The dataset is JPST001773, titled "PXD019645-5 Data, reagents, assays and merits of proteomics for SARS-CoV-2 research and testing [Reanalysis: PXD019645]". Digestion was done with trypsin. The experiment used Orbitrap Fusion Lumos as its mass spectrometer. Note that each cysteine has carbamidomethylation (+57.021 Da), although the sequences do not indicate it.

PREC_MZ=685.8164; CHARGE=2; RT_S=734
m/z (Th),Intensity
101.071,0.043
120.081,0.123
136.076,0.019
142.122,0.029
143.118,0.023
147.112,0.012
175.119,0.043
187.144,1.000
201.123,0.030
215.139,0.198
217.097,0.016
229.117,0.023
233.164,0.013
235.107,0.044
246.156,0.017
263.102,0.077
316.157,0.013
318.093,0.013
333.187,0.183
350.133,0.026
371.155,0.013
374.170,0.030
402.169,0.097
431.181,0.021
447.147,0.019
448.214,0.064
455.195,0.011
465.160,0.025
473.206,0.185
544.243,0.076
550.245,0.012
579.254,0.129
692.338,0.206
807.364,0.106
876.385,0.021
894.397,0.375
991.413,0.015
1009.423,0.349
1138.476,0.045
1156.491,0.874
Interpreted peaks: 175.12 y(1) +R; 246.16 y(2) +A; 333.19 y(3) +S; 448.21 y(4) +D; 579.25 y(5) +M; 692.34 y(6) +L; 807.36 y(7) +D; 894.40 y(8) +S; 1009.42 y(9) +D; 1156.49 y(10) +F; 215.14 b(2) +TI; 316.16 y(3)-NH3; 876.39 y(8)-H2O; 991.41 y(9)-H2O; 1138.48 y(10)-H2O; 187.14 a(2); 201.12 internal-DL-CO; 229.12 internal-DL; 235.11 internal-FD-CO; 263.10 internal-FD; 318.09 internal-DSD; 350.13 internal-FDS; 465.16 internal-FDSD; 120.08 imm. F
Assignment: TIFDSDLMDSAR
Confidence: 0.99
PTMs: none
Formula: C57H91N15O22S
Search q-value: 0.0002
Precursor neutral mass: 1369.618 Da
Order not fixed by the main ion series: T1-I2